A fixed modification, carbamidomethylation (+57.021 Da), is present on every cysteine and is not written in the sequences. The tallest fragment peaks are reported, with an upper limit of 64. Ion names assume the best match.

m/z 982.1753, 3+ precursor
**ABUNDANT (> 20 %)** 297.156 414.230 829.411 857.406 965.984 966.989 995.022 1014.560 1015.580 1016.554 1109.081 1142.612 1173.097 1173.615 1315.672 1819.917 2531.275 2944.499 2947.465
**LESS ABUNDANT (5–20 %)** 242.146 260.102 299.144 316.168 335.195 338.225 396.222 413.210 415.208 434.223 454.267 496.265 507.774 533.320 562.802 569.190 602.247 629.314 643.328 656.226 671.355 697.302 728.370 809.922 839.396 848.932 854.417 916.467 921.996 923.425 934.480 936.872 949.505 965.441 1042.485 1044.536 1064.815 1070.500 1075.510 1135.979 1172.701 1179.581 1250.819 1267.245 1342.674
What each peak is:
y9: 1014.560
y10 +Q: 1142.612
y17 2+: 995.022
y18 2+ +V: 1044.536
y19 2+ +E: 1109.081
y20 2+ +Q: 1173.097
y21 +W: 2531.275
y22 2+ +V: 1315.672
b4: 414.230
b6 +WQ: 728.370
b7 +E: 857.406
b16 2+: 965.984
y2-NH3: 316.168
y10-H2O 2+: 562.802
b3-H2O: 297.156
b4-H2O: 396.222
b7-H2O: 839.396
a7: 829.411
prec: 2944.499
int(PGTVV): 454.267
First choice: NSIVWQEVFDDKVELQPGTVVEVWK
ID confidence: highly likely, 90%
PTMs: none; Calculated monoisotopic mass: 2943.5018 Da; Precursor error: +0.8 ppm; Cleavages seen: 8 of 24; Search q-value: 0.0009

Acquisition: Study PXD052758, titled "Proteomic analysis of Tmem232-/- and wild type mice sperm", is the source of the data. In terms of species, the sample is from Mus musculus. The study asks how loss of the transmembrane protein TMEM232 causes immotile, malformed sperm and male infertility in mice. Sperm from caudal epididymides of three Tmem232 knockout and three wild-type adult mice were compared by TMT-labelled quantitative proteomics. Experimental condition: material: sperm from caudal epididymis; time: 8 weeks old; multiplexed genotypes: Tmem232 knockout and wild type. Protein digestion was performed with trypsin. Data acquired on timsTOF Pro. Peaks come from MaxQuant's processed lists, in which most multiply charged fragments are given as 1+.